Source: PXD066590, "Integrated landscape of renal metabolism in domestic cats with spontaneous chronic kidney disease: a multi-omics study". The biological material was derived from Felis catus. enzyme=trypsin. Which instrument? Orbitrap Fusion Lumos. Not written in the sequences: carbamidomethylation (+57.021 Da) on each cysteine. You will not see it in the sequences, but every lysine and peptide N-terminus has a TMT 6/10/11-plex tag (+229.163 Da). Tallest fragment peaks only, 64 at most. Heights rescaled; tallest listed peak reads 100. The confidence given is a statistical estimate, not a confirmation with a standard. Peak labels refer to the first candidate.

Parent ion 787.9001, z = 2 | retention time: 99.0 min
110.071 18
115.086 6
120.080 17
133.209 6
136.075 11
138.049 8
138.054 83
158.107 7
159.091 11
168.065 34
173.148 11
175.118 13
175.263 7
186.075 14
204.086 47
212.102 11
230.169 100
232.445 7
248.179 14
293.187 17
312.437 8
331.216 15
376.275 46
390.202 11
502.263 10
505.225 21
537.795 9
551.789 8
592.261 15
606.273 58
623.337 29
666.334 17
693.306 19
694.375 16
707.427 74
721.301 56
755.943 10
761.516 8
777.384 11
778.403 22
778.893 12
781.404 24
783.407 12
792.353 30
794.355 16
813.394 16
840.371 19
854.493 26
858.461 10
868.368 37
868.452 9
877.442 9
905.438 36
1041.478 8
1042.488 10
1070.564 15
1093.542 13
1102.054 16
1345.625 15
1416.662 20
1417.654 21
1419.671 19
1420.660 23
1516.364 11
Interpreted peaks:
mz,ion
230.17,intact tag
707.43,y4
721.30,b4
376.28,y1
868.37,b5
854.49,y5
505.23,b2
693.31,a4
840.37,a5
120.08,imm F
1070.56,y7
592.26,b3
778.89,prec-H2O++
390.20,b1
Proposed sequence: CDSEFPSFK [very strong, 99%]
PTMs: only the fixed ones
Chemical formula: C65[13C]8H109N13[15N]2O21S
Theoretical neutral mass: 1573.7852 Da
Precursor error: +0.3 ppm
Share of listed intensity explained: 35%
Bond coverage: 6 of 8
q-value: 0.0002
Source protein: Replication protein A subunit (RPA1, A0ABI8AJ31)
Stretches of unproven order: P6-F8